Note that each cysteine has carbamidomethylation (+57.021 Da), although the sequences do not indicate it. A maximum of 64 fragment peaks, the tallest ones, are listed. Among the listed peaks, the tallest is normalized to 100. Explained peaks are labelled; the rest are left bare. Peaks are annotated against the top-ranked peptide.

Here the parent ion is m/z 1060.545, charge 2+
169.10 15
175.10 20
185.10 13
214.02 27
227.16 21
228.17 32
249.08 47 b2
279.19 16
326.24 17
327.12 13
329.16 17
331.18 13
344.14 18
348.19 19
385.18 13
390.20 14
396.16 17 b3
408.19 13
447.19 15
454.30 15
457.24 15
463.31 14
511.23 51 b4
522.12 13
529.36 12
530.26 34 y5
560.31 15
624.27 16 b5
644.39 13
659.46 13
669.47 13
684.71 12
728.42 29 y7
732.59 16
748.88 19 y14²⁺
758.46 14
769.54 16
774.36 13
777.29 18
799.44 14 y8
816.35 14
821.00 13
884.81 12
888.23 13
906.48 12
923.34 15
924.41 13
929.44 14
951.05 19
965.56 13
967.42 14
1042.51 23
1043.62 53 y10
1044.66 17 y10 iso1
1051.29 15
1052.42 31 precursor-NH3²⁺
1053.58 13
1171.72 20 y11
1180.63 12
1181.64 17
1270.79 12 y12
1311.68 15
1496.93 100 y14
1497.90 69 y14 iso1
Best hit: TM(ox)FDIPEVKPFAPTPQGTK - 99%
Modifications: oxidation on M2; Monoisotopic mass: 2119.0660 Da; Matched intensity: 41%; Bond coverage: 10 of 18; Organism: Trypanosoma brucei; Measured neutral mass: 2119.075 Da; Order not fixed by the main ion series: T1-M2, P6-E7, P10-F11, P13-T14, P15-K19

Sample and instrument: Sample species: Trypanosoma brucei. Sample details: strain: procyclic form 29-13; material: mitochondrial extract; extract: streptavidin pulldown of biotinylated proteins; genotype: RESC6-TurboID, RESC14 RNAi. Peptides were generated by digestion with trypsin. The fragmentation method was HCD, and the measurements were made on Orbitrap Fusion Lumos. Fragment tolerance: 0.5 m/z.